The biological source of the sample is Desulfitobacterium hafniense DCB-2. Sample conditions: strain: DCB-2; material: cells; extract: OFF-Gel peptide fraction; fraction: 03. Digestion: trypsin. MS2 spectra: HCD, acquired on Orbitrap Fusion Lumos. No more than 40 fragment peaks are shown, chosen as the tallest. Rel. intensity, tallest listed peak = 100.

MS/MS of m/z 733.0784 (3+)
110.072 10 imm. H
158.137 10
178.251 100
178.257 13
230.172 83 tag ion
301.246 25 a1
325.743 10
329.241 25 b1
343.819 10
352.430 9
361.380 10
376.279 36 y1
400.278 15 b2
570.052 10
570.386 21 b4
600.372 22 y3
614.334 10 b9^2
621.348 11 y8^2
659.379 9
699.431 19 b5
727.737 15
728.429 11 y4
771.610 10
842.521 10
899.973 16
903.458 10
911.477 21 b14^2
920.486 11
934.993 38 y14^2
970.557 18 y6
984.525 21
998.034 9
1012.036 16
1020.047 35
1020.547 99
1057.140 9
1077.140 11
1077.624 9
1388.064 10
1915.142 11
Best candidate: [TMT6plex]-VAGIEQERDELQSHK[TMT6plex]
Posterior probability: 99%
Formula: C88[13C]8H159N25[15N]2O31 | Calculated mass: 2196.1904 Da | Cleavages seen: 9 of 14 | Protein: Chromosome partition protein Smc (smc, B8FRR8) | Protein positions: 767-781 | Order not shown by the fragments: G3-I4, Q6-E7, R8-D9, E10-L11, S13-H14